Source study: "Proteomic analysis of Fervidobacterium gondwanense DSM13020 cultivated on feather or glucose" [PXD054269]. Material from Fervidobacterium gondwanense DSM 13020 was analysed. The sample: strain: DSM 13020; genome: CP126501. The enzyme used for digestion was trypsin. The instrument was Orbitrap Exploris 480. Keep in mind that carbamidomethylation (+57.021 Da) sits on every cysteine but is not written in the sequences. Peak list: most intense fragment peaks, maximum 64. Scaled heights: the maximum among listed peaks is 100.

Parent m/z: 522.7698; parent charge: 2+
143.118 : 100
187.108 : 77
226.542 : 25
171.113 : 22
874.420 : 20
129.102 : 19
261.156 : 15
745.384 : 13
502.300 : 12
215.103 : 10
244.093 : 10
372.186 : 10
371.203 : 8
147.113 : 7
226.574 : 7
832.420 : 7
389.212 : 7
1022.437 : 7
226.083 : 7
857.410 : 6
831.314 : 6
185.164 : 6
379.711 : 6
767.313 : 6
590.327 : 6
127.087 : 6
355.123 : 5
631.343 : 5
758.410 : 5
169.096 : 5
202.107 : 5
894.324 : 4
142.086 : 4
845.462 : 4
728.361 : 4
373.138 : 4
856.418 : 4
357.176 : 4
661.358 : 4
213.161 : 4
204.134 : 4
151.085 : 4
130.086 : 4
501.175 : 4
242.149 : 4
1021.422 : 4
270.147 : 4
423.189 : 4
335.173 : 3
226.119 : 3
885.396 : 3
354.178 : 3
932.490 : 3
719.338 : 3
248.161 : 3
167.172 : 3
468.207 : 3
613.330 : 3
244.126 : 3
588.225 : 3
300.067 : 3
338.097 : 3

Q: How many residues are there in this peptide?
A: A total of 9 residues.

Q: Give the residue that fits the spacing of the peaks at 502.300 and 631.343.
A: With a residue mass of 129.043, glutamate (E) matches the gap of 129.043.

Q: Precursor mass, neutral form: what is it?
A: Subtract 1.00728 from the m/z and multiply the result by 2: 1043.525 Da.

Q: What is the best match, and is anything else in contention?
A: GIENELQNK (0.99)

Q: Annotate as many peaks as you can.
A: 129.10 -> y1-18, 130.09 -> y1-17, 143.12 -> a2, 147.11 -> y1, 171.11 -> b2, 226.08 -> internal EN-18, 242.15 -> internal LQ, 244.09 -> internal EN, 244.13 -> y2-17, 261.16 -> y2, 355.12 -> internal ENE-18, 357.18 -> internal IEN, 371.20 -> y3-18, 372.19 -> y3-17, 373.14 -> internal ENE, 389.21 -> y3, 502.30 -> y4, 613.33 -> y5-18, 631.34 -> y5, 728.36 -> y6-17, 745.38 -> y6, 856.42 -> y7-18, 857.41 -> y7-17, 874.42 -> y7

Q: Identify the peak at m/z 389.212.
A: m/z 389.212, ion y3, the last 3 residues (QNK), charge 1+.

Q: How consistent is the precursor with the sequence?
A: Calculation gives m/z 522.7696, hence an error of +0.3 ppm.

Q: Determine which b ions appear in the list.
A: b2.

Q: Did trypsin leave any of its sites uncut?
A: There are none.